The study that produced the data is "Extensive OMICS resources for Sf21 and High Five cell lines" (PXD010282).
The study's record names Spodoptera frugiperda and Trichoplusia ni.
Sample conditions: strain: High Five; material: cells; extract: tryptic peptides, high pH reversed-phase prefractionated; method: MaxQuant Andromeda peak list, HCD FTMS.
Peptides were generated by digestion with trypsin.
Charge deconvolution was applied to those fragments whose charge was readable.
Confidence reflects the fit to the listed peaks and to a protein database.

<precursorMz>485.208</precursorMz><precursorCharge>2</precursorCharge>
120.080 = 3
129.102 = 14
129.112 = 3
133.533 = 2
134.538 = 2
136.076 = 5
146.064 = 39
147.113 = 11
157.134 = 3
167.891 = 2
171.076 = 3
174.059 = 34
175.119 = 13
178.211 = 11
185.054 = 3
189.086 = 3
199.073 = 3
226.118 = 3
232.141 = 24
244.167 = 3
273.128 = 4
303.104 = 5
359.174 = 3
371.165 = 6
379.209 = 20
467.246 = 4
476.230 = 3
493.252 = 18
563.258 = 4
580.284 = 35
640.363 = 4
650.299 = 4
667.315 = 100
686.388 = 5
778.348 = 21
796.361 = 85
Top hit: [Acetyl]-MESSNFGR 99%
PTMs: acetylation on the N-terminus; Calculated mass: 968.4022 Da; Cleavages seen: 7 of 7; Protein: Regulation of enolase protein 1-like (LOC113505120, A0A7E5WRP3); Residues: 1-8; Precursor neutral mass: 968.401 Da; Residues the ladder does not order: none
Marked peaks:
m/z 120.080: imm(F)
m/z 129.112: imm(R)
m/z 146.064: a_1+
m/z 174.059: b_1+
m/z 175.119: y_1+
m/z 232.141: y_2+
m/z 303.104: b_2+
m/z 379.209: y_3+
m/z 476.230: y_4-NH3+
m/z 493.252: y_4+
m/z 563.258: y_5-NH3+
m/z 580.284: y_5+
m/z 667.315: y_6+
m/z 778.348: y_7-H2O+
m/z 796.361: y_7+